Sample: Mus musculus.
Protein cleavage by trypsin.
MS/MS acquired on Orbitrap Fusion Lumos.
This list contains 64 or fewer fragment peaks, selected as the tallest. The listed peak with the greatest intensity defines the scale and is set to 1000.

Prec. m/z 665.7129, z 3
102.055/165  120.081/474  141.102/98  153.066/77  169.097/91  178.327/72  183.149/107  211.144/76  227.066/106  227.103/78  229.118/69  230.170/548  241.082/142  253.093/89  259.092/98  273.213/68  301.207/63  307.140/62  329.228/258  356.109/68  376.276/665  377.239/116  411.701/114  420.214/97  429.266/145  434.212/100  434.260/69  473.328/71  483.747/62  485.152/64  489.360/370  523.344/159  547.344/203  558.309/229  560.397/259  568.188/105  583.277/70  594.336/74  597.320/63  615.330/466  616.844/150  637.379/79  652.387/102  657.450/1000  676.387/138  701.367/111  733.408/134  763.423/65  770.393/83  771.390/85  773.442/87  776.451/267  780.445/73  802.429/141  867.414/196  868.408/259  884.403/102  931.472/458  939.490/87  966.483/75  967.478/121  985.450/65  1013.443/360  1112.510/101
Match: (+229.16)-FGLEGC(+47.98)EVLIPALK(+229.16)
Confidence in the match: 90%
Mods: a TMT 6/10/11-plex tag on the N-terminus, trioxidation on C6 and a TMT 6/10/11-plex tag on K14
Molecular formula: C85[13C]8H153N17[15N]2O26S
Theoretical neutral mass: 1994.1164 Da
Precursor mass error: +0.2 ppm
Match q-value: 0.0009
Species: Mus musculus
Neutral mass: 1994.117 Da
Order not shown by the fragments: none
What each peak is:
102.055/165 [immonium E]  120.081/474 [immonium F]  141.102/98 [?]  153.066/77 [?]  169.097/91 [?]  178.327/72 [?]  183.149/107 [?]  211.144/76 [?]  227.066/106 [?]  227.103/78 [?]  229.118/69 [?]  230.170/548 [cleaved tag]  241.082/142 [?]  253.093/89 [?]  259.092/98 [?]  273.213/68 [?]  301.207/63 [?]  307.140/62 [?]  329.228/258 [y4²⁺]  356.109/68 [?]  376.276/665 [y1]  377.239/116 [b1]  411.701/114 [?]  420.214/97 [?]  429.266/145 [?]  434.212/100 [?]  434.260/69 [b2]  473.328/71 [?]  483.747/62 [?]  485.152/64 [?]  489.360/370 [y2]  523.344/159 [?]  547.344/203 [b3]  558.309/229 [?]  560.397/259 [y3]  568.188/105 [?]  583.277/70 [?]  594.336/74 [?]  597.320/63 [?]  615.330/466 [?]  616.844/150 [?]  637.379/79 [?]  652.387/102 [?]  657.450/1000 [y4]  676.387/138 [b4]  701.367/111 [?]  733.408/134 [b5]  763.423/65 [?]  770.393/83 [?]  771.390/85 [?]  773.442/87 [?]  776.451/267 [?]  780.445/73 [?]  802.429/141 [?]  867.414/196 [?]  868.408/259 [?]  884.403/102 [b6]  931.472/458 [?]  939.490/87 [?]  966.483/75 [?]  967.478/121 [?]  985.450/65 [a7]  1013.443/360 [b7]  1112.510/101 [b8]